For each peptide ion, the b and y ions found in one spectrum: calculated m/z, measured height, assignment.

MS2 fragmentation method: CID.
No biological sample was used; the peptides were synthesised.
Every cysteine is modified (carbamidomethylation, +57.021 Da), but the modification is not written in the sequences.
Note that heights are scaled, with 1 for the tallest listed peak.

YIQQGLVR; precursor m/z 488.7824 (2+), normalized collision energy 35
175.119   0.07 y1
222.650   0.01 y4^2
274.187   0.17 y2
277.155   0.32 b2
286.679   0.01 y5^2
350.709   0.35 y6^2
387.271   0.05 y3
405.213   0.19 b3
407.251   0.06 y7^2
444.293   0.32 y4
533.272   0.09 b4
572.352   0.43 y5
590.293   0.03 b5
700.410   1.00 y6
703.377   0.06 b6
802.446   0.08 b7
813.494   0.03 y7

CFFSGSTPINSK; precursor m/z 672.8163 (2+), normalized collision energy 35
234.145   0.07 y2
308.106   0.30 b2
330.190   0.05 y6^2
348.188   0.16 y3
402.217   0.02 y8^2
455.175   0.66 b3
461.272   0.03 y4
519.267   0.05 y10^2
542.207   0.19 b4
558.325   0.89 y5
592.801   0.04 y11^2
599.228   0.21 b5
659.372   0.25 y6
686.260   0.09 b6
746.404   0.22 y7
787.308   0.18 b7
803.426   0.53 y8
884.361   0.01 b8
890.458   1.00 y9
997.445   0.11 b9
1037.526   0.79 y10
1111.488   0.13 b10
1184.595   0.01 y11
1198.520   0.11 b11

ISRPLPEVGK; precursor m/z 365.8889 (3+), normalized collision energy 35
147.113   0.01 y1
152.105   0.01 y3^2
179.116   0.01 b3^2
201.123   0.02 b2
204.134   0.02 y2
265.153   0.49 y5^2
284.184   0.25 b5^2
303.203   0.10 y3
321.695   0.01 y6^2
332.711   0.08 b6^2
357.224   0.07 b3
370.221   0.01 y7^2
397.232   0.07 b7^2
432.245   0.09 y4
446.766   0.02 b8^2
448.272   0.11 y8^2
454.277   0.06 b4
475.277   0.01 b9^2
491.788   1.00 y9^2
529.298   0.32 y5
567.361   0.24 b5
642.382   0.01 y6
664.414   0.01 b6
739.435   0.01 y7
793.457   0.01 b7

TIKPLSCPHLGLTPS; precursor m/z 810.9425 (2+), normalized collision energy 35
304.150   0.03 y3
343.234   0.02 b3
411.229   0.01 y8^2
417.234   0.01 y4
440.287   0.01 b4
449.247   0.01 b8^2
474.256   0.01 y5
491.245   0.01 y9^2
553.371   0.03 b5
574.318   0.03 b10^2
587.340   0.03 y6
591.303   0.01 y11^2
602.829   0.13 b11^2
639.829   0.07 y12^2
640.403   0.07 b6
659.371   0.11 b12^2
703.877   0.51 y13^2
709.895   0.54 b13^2
724.399   0.02 y7
758.421   0.04 b14^2
760.419   0.01 y14^2
800.433   0.06 b7
821.452   0.08 y8
897.486   0.01 b8
981.482   0.07 y9
1034.545   0.06 b9
1068.514   0.08 y10
1147.629   0.09 b10
1181.598   0.02 y11
1204.651   0.05 b11
1278.651   1.00 y12
1317.735   0.07 b12
1406.746   0.03 y13
1418.782   0.10 b13
1515.835   0.01 b14

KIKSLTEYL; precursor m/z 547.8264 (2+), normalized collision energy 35
229.160   0.01 b4^2
242.186   0.09 b2
295.165   0.55 y2
336.226   0.02 b6^2
370.281   0.13 b3
400.747   0.07 b7^2
424.208   0.03 y3
457.313   0.04 b4
482.279   1.00 b8^2
525.255   0.32 y4
570.397   0.14 b5
638.340   0.02 y5
671.445   0.20 b6
725.372   0.06 y6
800.488   0.58 b7
853.467   0.20 y7
963.551   0.13 b8
966.551   0.25 y8

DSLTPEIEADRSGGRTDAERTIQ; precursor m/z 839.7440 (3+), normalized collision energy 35
259.158   0.01 y4^2
316.150   0.03 b3
323.680   0.02 y5^2
359.198   0.02 y6^2
361.208   0.01 y3
417.198   0.11 b4
467.235   0.01 y8^2
514.251   0.02 b5
517.309   0.15 y4
545.286   0.23 y9^2
602.307   0.07 y11^2
614.296   0.04 b11^2
643.293   0.04 b6
645.823   0.18 y12^2
646.352   0.18 y5
686.323   0.09 b13^2
714.834   0.33 b14^2
717.389   0.85 y6
723.874   0.80 y13^2
756.377   0.09 b7
781.388   0.26 y14^2
792.884   0.18 b15^2
816.906   0.29 y15^2
832.416   0.06 y7
843.408   0.18 b16^2
881.427   0.05 y16^2
885.420   0.04 b8
900.922   1.00 b17^2
933.464   0.21 y8
937.969   0.09 y17^2
956.457   0.12 b9
1000.961   0.25 b19^2
1002.491   0.04 y18^2
1051.017   0.55 y19^2
1071.484   0.17 b10
1079.012   0.02 b20^2
1089.565   0.04 y9
1101.541   0.14 y20^2
1129.536   0.03 b21^2
1158.083   0.04 y21^2
1186.078   0.22 b22^2
1201.599   0.02 y22^2
1203.608   0.01 y11
1227.585   0.04 b11
1290.640   0.03 y12
1314.617   0.01 b12
1371.639   0.03 b13
1428.660   0.01 b14
1584.761   0.01 b15

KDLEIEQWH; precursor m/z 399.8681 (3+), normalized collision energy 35
156.077   0.31 y1
179.110   0.01 b3^2
235.611   0.08 y3^2
244.129   0.07 b2
300.132   0.41 y4^2
300.174   0.41 b5^2
342.156   0.34 y2
356.674   0.36 y5^2
357.213   0.18 b3
364.695   0.57 b6^2
421.196   0.04 y6^2
428.724   0.16 b7^2
470.215   0.81 y3
477.738   0.06 y7^2
486.256   0.93 b4
521.764   0.07 b8^2
535.251   0.08 y8^2
599.257   1.00 y4
599.340   1.00 b5
712.341   0.03 y5
728.383   0.05 b6
841.384   0.01 y6
856.441   0.01 b7